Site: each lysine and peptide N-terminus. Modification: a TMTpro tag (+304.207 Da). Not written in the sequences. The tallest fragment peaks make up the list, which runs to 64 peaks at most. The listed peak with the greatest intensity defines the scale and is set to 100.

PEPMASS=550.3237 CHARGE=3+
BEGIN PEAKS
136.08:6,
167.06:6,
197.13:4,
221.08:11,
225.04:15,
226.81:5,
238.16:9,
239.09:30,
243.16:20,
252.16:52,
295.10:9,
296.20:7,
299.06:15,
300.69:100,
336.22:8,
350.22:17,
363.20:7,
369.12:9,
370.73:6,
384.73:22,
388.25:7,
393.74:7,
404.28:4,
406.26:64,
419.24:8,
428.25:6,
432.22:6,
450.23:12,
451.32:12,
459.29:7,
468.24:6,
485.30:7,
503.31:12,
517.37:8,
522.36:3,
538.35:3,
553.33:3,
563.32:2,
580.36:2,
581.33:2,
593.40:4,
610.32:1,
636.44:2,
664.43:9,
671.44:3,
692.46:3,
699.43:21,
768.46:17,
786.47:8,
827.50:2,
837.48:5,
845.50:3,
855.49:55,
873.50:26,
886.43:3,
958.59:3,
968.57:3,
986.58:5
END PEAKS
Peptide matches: {"VLFYNQEK": "fairly confident, 90%"}
Modifications: only the fixed ones
Molecular formula: C65[13C]14H123N13[15N]4O20
Theoretical neutral mass: 1647.9481 Da
Precursor mass error: +0.7 ppm
Intensity explained: 6%
Backbone bonds with an ion: 6 of 7
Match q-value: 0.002
Protein match: Organic solvent tolerance-like N-terminal domain-containing protein (Bd0840, Q6MPL1)
Position in protein: 110-117
Protein's organism: Bdellovibrio bacteriovorus
Ion assignments:
y1 451.32
y2 580.36
b1 404.28
b2 517.37
b3 664.43
b4 827.50
a3 636.44
immonium Y 136.08

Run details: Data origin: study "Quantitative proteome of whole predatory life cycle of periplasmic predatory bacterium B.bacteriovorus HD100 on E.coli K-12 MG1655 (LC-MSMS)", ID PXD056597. Species of origin: Bdellovibrio bacteriovorus HD100. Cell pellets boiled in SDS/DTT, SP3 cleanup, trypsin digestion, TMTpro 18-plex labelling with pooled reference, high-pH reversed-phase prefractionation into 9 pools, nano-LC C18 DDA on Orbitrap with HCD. Recorded for this sample: strain: HD100 and K-12 MG1655; material: cell pellet; genotype: wild type; medium: Ca/HEPES buffer. Enzyme used for proteolysis: trypsin. Mass spectrometer used: Orbitrap Fusion Lumos.